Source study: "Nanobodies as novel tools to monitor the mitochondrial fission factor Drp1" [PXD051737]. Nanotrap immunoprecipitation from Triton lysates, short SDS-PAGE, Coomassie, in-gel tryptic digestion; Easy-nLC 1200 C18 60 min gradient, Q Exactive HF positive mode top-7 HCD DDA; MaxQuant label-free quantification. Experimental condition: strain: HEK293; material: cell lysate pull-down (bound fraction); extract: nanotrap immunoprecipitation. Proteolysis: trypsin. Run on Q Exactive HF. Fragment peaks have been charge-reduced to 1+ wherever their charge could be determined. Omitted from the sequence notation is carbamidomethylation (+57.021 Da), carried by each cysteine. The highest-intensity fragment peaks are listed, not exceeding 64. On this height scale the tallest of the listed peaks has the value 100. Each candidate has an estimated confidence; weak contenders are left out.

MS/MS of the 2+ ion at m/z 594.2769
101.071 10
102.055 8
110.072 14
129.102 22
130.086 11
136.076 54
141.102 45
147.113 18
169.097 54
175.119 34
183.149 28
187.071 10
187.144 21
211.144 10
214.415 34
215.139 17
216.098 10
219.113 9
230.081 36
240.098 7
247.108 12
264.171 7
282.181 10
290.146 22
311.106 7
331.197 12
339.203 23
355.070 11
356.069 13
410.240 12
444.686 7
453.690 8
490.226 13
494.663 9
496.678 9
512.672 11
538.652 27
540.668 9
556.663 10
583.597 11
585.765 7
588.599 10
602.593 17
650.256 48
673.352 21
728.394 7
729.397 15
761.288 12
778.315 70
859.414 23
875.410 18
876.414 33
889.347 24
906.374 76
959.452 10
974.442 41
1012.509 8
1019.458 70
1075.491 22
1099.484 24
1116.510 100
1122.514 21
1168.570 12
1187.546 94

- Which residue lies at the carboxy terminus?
  R, arginine.

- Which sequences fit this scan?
    APLQQCAEDR (99%)

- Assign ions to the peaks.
  101.071 = Imm-Q; 102.055 = Imm-E; 141.102 = a2; 169.097 = b2; 175.119 = y1; 183.149 = internal PL-CO; 211.144 = internal PL; 264.171 = b3-H2O; 282.181 = b3; 290.146 = y2; 339.203 = internal PLQ; 410.240 = b4; 444.686 = y7-H2O^2+; 453.690 = y7^2+; 490.226 = y4; 585.765 = p-NH3^2+; 650.256 = y5; 761.288 = y6-NH3; 778.315 = y6; 889.347 = y7-NH3; 906.374 = y7; 1019.458 = y8; 1099.484 = y9-NH3; 1116.510 = y9; 1187.546 = p